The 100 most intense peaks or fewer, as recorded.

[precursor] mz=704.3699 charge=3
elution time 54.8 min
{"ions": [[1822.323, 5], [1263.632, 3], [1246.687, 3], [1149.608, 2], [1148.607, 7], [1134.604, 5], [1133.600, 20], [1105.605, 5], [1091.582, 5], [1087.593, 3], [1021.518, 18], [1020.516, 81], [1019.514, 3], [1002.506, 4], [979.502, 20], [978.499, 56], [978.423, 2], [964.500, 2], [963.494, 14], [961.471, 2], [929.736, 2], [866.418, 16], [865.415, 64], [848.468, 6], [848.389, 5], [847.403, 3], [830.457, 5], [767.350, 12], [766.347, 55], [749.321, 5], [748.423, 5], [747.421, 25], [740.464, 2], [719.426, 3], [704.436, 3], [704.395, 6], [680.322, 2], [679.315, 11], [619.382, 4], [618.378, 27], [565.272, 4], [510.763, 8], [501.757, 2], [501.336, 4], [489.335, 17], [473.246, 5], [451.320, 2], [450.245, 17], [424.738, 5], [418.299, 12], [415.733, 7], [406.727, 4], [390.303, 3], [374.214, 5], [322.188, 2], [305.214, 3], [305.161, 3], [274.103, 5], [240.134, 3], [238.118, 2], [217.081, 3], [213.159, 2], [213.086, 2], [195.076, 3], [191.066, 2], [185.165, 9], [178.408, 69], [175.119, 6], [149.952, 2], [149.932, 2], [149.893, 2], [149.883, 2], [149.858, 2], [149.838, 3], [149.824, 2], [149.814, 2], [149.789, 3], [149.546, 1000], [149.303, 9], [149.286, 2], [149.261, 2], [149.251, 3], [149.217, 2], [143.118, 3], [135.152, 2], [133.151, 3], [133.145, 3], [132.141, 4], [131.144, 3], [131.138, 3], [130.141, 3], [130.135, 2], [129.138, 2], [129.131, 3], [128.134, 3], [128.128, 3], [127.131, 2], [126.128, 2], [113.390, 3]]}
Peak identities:
m/z 1020.516: b(7)
m/z 865.415: y(7)
m/z 978.499: y(8)
m/z 766.347: y(6)
m/z 618.378: b(3)
m/z 747.421: b(4)
m/z 979.502: y(8)+i
m/z 1133.600: b(8)
m/z 1021.518: b(7)+i
m/z 450.245: y(3)
m/z 489.335: b(2)
m/z 866.418: y(7)+i
m/z 963.494: b(6)
m/z 418.299: b(1)
m/z 767.350: y(6)+i
m/z 679.315: y(5)
m/z 1148.607: y(10)
m/z 848.468: b(5)
m/z 175.119: y(1)
m/z 1105.605: a(8)
m/z 848.389: y(7)-NH3
m/z 274.103: int(TDG)
m/z 1091.582: y(9)
m/z 748.423: b(4)+i
m/z 830.457: b(5)-H2O
m/z 749.321: y(6)-NH3
m/z 1134.604: b(8)+i
m/z 565.272: y(4)
m/z 619.382: b(3)+i
m/z 1002.506: b(7)-H2O
m/z 132.141: tag reporter
m/z 133.151: tag reporter
m/z 305.214: intact tag
m/z 129.131: tag reporter
m/z 390.303: a(1)
m/z 1263.632: y(11)
m/z 847.403: y(15)²⁺
m/z 131.144: tag reporter
m/z 128.134: tag reporter
m/z 128.128: tag reporter
m/z 305.161: y(2)-NH3
m/z 719.426: a(4)
m/z 133.145: tag reporter
m/z 130.141: tag reporter
m/z 131.138: tag reporter
m/z 1246.687: b(9)
m/z 126.128: tag reporter
m/z 961.471: y(8)-NH3
m/z 964.500: b(6)+i
m/z 135.152: tag reporter
m/z 322.188: y(2)
m/z 130.135: tag reporter
m/z 680.322: y(5)+i
m/z 1149.608: y(10)+i
m/z 127.131: tag reporter
m/z 129.138: tag reporter
Putative peptide: (+304.21)-LAEETDGIIVSNDQFR (confidence 99%)
PTMs: a TMTpro tag on the N-terminus; Formula: C85[13C]7H148N22[15N]2O32; Precursor error: +0.6 ppm; Share of listed intensity explained: 33%; Cleavages seen: 15 of 15; Order not fixed by the main ion series: none

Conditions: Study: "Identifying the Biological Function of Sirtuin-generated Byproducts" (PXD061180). Taxonomy: Homo sapiens. The protease here was trypsin. Spectra from Orbitrap Fusion Lumos, fragmentation method HCD.